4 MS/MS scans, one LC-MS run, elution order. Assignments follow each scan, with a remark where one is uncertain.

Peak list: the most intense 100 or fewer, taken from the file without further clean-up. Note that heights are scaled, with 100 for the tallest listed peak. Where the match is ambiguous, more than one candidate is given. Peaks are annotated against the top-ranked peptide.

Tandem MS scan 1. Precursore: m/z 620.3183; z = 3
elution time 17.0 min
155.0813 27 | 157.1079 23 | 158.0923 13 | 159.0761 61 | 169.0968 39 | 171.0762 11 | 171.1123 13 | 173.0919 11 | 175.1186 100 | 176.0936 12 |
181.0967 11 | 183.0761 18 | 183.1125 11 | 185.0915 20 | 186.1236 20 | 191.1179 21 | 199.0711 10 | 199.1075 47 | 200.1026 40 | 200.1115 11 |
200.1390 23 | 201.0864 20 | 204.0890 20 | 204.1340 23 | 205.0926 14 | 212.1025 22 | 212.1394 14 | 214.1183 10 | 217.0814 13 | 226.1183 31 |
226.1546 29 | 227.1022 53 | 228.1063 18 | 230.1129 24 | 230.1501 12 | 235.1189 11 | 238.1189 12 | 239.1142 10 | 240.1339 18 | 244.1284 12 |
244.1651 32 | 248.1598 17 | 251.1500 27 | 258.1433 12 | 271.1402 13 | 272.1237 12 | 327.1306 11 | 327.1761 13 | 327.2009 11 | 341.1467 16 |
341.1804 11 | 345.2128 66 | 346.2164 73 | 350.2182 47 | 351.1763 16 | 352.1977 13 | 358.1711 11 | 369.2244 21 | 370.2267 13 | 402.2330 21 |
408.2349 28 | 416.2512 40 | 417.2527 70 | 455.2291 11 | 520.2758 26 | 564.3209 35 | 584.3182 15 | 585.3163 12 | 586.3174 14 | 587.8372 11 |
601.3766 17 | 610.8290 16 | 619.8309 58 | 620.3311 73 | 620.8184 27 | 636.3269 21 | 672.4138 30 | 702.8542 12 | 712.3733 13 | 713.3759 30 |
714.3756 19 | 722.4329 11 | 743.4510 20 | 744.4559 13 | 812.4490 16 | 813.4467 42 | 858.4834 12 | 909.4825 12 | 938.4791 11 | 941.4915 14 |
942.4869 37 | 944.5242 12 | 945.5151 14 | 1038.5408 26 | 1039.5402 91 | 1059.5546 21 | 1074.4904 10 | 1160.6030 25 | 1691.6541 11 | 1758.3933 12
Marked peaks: 175.1186 is y1 +R; 601.3766 is y5; 672.4138 is y6 +A; 743.4510 is y7 +A; 858.4834 is y8 +N[Deamidated]; 945.5151 is y9 +S; 1059.5546 is y10 +N; 1160.6030 is y11 +T; 159.0761 is b2 +SA; 230.1129 is b3 +A; 358.1711 is b4 +Q; 157.1079 is y1-H2O; 158.0923 is y1-NH3; 212.1025 is b3-H2O; 341.1467 is b4-NH3; 744.4559 is y7 M+1
Best match: SAAQAAAQTNSN[Deamidated]AAGKQLR, 85%; alternatively SAAQAAAQTN[Deamidated]SNAAGKQLR, 10%
These differ only in where the modification sits.
Elemental formula: C74H127N27O29
Calculated monoisotopic mass: 1857.9293 Da
Bonds covered: 11 of 18

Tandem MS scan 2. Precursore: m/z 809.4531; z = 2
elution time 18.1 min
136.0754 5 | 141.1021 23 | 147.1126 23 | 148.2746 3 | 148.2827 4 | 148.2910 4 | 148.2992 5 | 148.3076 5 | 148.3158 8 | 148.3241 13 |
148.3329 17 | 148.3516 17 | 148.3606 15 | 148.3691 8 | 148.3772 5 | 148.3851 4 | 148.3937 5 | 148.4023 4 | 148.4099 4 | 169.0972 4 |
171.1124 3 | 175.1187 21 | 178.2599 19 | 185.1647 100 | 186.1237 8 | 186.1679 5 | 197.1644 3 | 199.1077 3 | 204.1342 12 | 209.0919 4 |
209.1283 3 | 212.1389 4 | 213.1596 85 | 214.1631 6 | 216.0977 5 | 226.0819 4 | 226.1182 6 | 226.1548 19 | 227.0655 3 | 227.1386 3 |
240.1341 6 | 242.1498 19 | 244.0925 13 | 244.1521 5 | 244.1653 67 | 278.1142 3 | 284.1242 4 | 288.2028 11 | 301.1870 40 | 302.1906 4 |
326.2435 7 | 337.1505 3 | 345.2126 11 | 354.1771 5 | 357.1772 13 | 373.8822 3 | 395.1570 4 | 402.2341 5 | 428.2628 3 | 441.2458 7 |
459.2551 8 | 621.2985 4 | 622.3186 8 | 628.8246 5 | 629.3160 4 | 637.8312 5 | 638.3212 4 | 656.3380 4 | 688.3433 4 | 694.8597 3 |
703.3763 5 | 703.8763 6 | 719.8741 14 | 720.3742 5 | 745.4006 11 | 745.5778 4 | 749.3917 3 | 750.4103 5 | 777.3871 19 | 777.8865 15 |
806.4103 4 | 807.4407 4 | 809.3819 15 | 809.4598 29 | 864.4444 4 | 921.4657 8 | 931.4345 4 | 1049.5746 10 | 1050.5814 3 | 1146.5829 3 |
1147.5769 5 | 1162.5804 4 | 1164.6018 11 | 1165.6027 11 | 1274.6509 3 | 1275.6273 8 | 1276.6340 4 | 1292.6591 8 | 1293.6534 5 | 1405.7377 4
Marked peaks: 147.1126 is y1 +K; 244.1653 is y2 +P; 345.2126 is y3 +T; 459.2551 is y4 +N; 622.3186 is y5 +Y; 750.4103 is y6 +K; 1049.5746 is y8 +K[Carbamidomethyl]N; 1164.6018 is y9 +D; 1292.6591 is y10 +Q; 1405.7377 is y11 +I; 703.3763 is y11++; 213.1596 is b2 +LV; 326.2435 is b3 +I; 226.1548 is y2-H2O; 227.1386 is y2-NH3; 441.2458 is y4-H2O; 1146.5829 is y9-H2O; 1147.5769 is y9-NH3; 1274.6509 is y10-H2O; 1275.6273 is y10-NH3; 637.8312 is y10-H2O++; 638.3212 is y10-NH3++; 694.8597 is y11-NH3++; 185.1647 is a2; 171.1124 is int(TP-CO); 199.1077 is int(TP); 216.0977 is int(NT); 242.1498 is int(IQ); 244.0925 is int(QD); 278.1142 is int(YN); 357.1772 is int(IQD); 428.2628 is int(K[Carbamidomethyl]NK); 136.0754 is immonium Y; 186.1679 is a2 M+1; 214.1631 is b2 M+1; 703.8763 is y11++ M+1; 1050.5814 is y8 M+1; 1165.6027 is y9 M+1; 1276.6340 is y10-NH3 M+1; 1293.6534 is y10 M+1
Best match: LVIQDK[Carbamidomethyl]NKYNTPK, 45%; alternatively LVIQDKNK[Carbamidomethyl]YNTPK, 30%
These differ only in where the modification sits.

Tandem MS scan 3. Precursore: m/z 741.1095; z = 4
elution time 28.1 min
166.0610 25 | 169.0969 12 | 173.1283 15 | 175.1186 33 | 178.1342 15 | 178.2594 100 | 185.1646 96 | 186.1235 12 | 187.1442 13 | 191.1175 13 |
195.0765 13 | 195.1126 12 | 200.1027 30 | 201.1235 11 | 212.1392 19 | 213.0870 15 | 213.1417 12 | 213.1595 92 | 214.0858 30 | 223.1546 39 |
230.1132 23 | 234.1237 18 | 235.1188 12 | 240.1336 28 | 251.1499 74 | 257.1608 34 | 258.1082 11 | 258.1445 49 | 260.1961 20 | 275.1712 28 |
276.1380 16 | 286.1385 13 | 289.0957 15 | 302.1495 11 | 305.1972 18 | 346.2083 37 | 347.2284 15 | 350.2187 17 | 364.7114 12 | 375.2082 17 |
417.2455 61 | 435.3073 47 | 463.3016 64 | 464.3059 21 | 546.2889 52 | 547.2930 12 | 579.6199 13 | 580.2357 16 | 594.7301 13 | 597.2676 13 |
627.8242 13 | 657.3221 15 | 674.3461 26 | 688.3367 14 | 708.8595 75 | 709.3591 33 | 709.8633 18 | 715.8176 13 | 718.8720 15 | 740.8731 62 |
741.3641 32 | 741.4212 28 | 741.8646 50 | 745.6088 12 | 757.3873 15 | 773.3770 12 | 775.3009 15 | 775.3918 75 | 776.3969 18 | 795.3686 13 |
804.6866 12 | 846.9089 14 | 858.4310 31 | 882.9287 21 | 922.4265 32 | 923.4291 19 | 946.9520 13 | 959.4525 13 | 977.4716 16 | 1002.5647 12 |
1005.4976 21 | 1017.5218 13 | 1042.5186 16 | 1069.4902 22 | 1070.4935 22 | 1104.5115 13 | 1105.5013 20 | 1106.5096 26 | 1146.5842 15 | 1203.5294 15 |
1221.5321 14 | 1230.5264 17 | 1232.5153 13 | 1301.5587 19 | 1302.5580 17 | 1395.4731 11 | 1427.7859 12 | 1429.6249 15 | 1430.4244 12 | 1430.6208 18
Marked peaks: 275.1712 is y2 +QK; 346.2083 is y3 +A; 417.2455 is y4 +A; 546.2889 is y5 +E; 674.3461 is y6 +Q; 775.3918 is y7 +T; 922.4265 is y8 +M[Oxidation]; 1069.4902 is y9 +F; 213.1595 is b2 +IV; 463.3016 is b4 +LH; 773.3770 is b14++; 846.9089 is b15++ +F; 257.1608 is y2-H2O; 258.1445 is y2-NH3; 657.3221 is y6-NH3; 757.3873 is y7-H2O; 858.4310 is y8-CH4SO; 1005.4976 is y9-CH4SO; 185.1646 is a2; 435.3073 is a4; 289.0957 is int(GC[Carbamidomethyl]A); 350.2187 is int(VLH); 580.2357 is int(PDTEH); 464.3059 is b4 M+1; 547.2930 is y5 M+1; 776.3969 is y7 M+1; 923.4291 is y8 M+1; 1070.4935 is y9 M+1
Best match: IVLHPDTEHSKGC[Carbamidomethyl]AFAQFM[Oxidation]TQEAAQK picked at isotope +1, 95%
Elemental formula: C128H198N36O41S2
Calculated monoisotopic mass: 2959.3957 Da
Bonds covered: 12 of 25

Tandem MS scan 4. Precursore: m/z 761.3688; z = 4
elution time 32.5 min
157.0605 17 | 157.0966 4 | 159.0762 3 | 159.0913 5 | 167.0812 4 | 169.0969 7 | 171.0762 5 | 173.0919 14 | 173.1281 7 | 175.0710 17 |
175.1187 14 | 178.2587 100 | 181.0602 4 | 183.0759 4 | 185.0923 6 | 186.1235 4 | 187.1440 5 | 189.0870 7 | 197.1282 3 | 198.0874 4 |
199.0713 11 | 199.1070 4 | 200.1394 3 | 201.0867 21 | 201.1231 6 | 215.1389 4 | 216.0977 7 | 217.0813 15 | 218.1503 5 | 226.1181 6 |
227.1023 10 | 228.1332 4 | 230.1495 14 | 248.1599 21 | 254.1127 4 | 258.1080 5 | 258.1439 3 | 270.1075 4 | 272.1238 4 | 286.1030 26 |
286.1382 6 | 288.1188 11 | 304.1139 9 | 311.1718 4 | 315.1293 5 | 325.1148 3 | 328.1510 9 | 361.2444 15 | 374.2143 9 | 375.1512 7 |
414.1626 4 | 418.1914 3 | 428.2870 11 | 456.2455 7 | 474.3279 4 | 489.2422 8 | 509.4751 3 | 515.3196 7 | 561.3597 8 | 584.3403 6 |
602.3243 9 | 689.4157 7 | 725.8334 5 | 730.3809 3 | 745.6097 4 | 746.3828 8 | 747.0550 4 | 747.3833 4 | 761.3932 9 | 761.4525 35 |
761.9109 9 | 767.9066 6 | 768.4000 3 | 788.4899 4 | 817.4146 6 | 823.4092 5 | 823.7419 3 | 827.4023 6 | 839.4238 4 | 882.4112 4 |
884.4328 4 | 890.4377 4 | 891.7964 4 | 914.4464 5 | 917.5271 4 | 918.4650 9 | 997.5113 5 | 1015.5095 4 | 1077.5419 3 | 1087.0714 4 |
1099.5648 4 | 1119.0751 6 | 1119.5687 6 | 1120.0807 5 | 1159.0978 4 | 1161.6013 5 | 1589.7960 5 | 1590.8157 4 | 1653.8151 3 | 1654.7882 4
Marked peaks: 248.1599 is y2 +TK; 361.2444 is y3 +L; 474.3279 is y4 +I; 561.3597 is y5 +S; 689.4157 is y6 +Q; 788.4899 is y7 +V; 917.5271 is y8 +E; 1161.6013 is y10 +DE; 1653.8151 is y14; 827.4023 is y14++; 1119.0751 is y19++; 746.3828 is y19+++; 823.4092 is y22+++ +SGS; 175.0710 is b2 +SS; 304.1139 is b3 +E; 375.1512 is b4 +A; 230.1495 is y2-H2O; 1589.7960 is y14-CH4SO; 997.5113 is y17-NH3++; 1087.0714 is y19-CH4SO++; 157.0605 is b2-H2O; 286.1030 is b3-H2O; 254.1127 is int(EAA-H2O); 270.1075 is int(SEA-H2O); 272.1238 is int(EAA); 288.1188 is int(SEA); 328.1510 is int(PET); 456.2455 is int(PETK); 584.3403 is int(PETKK); 823.7419 is y22+++ M+1; 1119.5687 is y19++ M+1
Best match: SSEAAESGSPETKKPTFM[Oxidation]DEEVQSILTK, 98%
Elemental formula: C128H208N32O51S
Calculated monoisotopic mass: 3041.4387 Da
Bonds covered: 14 of 27

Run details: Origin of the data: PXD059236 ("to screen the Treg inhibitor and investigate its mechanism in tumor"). Sample species: Homo sapiens. 293T-RUNX1-Clu-Myc cells pretreated with MG132 (5 µM, 1 h), then Lac for 6 h; anti-RUNX1 or IgG immunoprecipitation, SDS-PAGE with silver staining, gel strips cut into 2 mm slices, in-gel digestion; Orbitrap Fusion Lumos LC-MS/MS. Recorded for this sample: strain: HEK293T expressing RUNX1-Clu-Myc; genotype: overexpression of RUNX1-Clu-Myc; treatment: MG132 then Lanatoside C; dose: MG132 5 µM; time: MG132 1 h, then Lanatoside C 6 h. Protease: trypsin. For these measurements the instrument was Orbitrap Fusion Lumos and fragmentation was done by HCD.